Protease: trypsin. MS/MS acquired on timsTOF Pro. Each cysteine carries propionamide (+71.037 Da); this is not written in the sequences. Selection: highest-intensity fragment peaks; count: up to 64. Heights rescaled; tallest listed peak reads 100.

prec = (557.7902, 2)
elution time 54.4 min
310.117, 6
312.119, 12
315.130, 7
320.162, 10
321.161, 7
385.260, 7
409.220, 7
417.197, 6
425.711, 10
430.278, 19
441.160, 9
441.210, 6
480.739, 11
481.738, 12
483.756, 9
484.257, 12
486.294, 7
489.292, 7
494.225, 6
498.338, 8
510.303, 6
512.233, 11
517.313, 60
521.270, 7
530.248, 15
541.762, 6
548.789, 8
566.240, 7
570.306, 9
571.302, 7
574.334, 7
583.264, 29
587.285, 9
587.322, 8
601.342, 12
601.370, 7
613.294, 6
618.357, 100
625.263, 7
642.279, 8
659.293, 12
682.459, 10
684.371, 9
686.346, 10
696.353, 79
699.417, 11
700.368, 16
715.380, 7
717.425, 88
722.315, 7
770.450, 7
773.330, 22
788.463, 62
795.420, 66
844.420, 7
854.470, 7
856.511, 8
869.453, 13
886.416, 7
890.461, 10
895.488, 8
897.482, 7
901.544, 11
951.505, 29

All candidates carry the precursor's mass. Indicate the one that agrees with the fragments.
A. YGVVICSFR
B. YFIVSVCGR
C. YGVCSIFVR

Answer: A
b and y ions that find a matching peak: 6 for A, 1 for B and 3 for C.

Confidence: 0.99
Annotated peaks: b3+ 320.162; y3+ 409.220; prec-H2O++ 548.789; y4-NH3+ 566.240; y4+ 583.264; y5+ 696.353; y6+ 795.420; y8+ 951.505
Likely interfering peptide: TVEEAENIAVTSGVVR [z=3] - y4+ 430.278; y5+ 517.313; b5+ 530.248; y6+ 618.357; b6+ 659.293; y7+ 717.425; b7+ 773.330; y8+ 788.463; b8+ 886.416; y9+ 901.544